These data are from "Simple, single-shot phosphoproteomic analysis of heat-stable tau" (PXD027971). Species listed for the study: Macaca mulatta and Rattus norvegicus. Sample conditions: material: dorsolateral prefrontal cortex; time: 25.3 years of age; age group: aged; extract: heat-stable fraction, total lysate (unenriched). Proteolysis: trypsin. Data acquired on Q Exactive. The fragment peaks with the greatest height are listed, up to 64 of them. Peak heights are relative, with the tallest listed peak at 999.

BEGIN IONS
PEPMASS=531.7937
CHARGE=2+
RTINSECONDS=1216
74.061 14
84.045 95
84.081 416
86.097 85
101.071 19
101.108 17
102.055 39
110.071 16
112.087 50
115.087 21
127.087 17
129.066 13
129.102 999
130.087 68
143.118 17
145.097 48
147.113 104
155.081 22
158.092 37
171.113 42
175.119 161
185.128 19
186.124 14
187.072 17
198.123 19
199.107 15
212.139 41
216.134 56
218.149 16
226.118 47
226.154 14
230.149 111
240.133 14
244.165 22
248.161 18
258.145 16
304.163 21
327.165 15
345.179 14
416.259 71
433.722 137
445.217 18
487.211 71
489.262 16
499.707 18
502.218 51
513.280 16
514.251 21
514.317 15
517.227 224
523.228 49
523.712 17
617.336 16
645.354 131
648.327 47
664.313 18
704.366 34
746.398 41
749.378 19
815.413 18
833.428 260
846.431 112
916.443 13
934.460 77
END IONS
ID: TKSTPSNVTK [0.99]
Chemical formula: C44H79N13O17 | Calculated monoisotopic mass: 1061.5717 Da | Precursor mass error: +1.1 ppm | Matched intensity: 52% | Backbone bonds with an ion: 6 of 9 | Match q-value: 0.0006 | Order not fixed by the main ion series: T1-K2, S6-V8
Peaks accounted for: 129.102 is y1-H2O; 84.081 is imm(K-NH3); 833.428 is y8; 645.354 is y6; 230.149 is b2; 147.113 is y1; 130.087 is y1-NH3; 746.398 is y7; 212.139 is b2-H2O; 248.161 is y2; 815.413 is b8; 101.108 is imm(K); 258.145 is b5²⁺; 74.061 is a1